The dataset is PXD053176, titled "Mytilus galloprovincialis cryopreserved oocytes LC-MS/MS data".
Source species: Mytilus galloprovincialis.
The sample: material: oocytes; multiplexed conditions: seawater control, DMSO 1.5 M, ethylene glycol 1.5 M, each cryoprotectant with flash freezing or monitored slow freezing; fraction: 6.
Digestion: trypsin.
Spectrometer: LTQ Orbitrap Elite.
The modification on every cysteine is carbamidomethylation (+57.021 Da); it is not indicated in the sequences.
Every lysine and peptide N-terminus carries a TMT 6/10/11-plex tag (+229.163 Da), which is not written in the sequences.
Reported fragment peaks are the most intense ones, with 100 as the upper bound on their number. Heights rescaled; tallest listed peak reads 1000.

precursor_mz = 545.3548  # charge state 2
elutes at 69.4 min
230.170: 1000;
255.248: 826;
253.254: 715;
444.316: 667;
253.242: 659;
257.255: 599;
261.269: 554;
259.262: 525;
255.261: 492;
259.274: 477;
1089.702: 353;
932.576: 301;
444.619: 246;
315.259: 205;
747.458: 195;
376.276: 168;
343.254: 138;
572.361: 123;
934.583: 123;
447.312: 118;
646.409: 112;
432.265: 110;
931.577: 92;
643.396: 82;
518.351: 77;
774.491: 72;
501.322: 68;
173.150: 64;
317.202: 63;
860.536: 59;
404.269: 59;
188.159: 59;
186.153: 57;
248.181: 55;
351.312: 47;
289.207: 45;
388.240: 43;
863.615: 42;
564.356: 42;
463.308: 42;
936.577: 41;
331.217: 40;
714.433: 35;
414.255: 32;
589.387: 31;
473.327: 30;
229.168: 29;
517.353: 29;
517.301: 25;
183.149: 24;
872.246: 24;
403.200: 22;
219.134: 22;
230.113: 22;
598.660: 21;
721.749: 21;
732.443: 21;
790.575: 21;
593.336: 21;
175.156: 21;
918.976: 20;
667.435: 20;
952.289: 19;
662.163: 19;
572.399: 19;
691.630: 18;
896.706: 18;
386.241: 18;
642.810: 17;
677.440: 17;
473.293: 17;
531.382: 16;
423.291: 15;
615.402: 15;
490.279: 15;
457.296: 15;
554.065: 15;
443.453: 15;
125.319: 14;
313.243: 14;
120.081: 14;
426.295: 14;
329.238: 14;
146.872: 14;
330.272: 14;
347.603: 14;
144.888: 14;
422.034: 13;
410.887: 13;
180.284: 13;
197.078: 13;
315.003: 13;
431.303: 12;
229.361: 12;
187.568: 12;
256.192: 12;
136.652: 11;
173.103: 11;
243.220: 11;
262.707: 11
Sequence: ITGAAAK
Confidence in the match: very likely, 90%
PTMs: only the fixed ones
Chemical formula: C43[13C]8H90N10[15N]2O13
Calculated mass: 1088.6959 Da
Share of listed intensity explained: 25%
Bond coverage: 6 of 6
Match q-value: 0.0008
Protein's organism: Mytilus galloprovincialis
Observed mass: 1088.695 Da
Fragment assignments: 230.170: intact tag; 1089.702: precursor; 315.259: a1; 747.458: y6; 376.276: y1; 343.254: b1; 572.361: b4; 447.312: y2; 646.409: y5; 643.396: b5; 518.351: y3; 501.322: b3; 714.433: b6; 589.387: y4; 473.327: a3; 615.402: a5; 426.295: b2-18